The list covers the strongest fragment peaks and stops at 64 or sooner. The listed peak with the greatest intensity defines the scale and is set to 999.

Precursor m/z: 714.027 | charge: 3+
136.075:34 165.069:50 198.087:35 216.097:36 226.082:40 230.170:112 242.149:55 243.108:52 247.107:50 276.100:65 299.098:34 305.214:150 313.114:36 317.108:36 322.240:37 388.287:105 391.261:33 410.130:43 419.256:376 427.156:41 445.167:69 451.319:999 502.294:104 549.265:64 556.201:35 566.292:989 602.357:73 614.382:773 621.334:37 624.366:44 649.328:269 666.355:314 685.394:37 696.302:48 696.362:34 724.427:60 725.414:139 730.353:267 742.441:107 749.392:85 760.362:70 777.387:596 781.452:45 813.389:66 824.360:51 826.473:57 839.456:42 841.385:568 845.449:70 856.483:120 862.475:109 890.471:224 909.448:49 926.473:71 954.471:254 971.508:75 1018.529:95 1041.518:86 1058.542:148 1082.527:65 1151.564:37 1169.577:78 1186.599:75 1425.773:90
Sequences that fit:
1) (+304.21)-NM(+15.99)M(+15.99)QIQSDNQYK(+304.21) (0.99)
PTMs: a TMTpro tag on the N-terminus, oxidation on M2, oxidation on M3 and a TMTpro tag on K12
Formula: C77[13C]14H148N20[15N]4O30S2
Bonds covered: 10 of 11
Protein: Nebulin (Neb, A0A571BF58)
Measured neutral mass: 2139.059 Da
Order not fixed by the main ion series: M3-Q4
Fragment ions:
y1 451.32
y2 614.38
y3 742.44
y4 856.48
y5 971.51
y6 1058.54
y7 1186.60
b1 419.26
b2 566.29
b4 841.39
b5 954.47
b6 1082.53
y3-H2O 724.43
y3-NH3 725.41
y4-NH3 839.46
y6-NH3 1041.52
b2-CH4SO 502.29
b2-NH3 549.27
b3-CH4SO 649.33
b3-NH3 696.30
b4-CH4SO 777.39
b4-NH3 824.36
b5-CH4SO 890.47
b6-CH4SO 1018.53
a1 391.26
a4 813.39
a5 926.47
QS-H2O internal 198.09
QS internal 216.10
QI internal 242.15
NQ internal 243.11
M(+15.99)Q internal 276.10
SDN-H2O internal 299.10
SDN internal 317.11
QSDN internal 445.17
Imm-Y 136.08
tag ion 305.21

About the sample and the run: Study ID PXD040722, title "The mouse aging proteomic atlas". The origin of the sample is Mus musculus. Proteolysis: trypsin. Spectra were acquired on Orbitrap Fusion Lumos.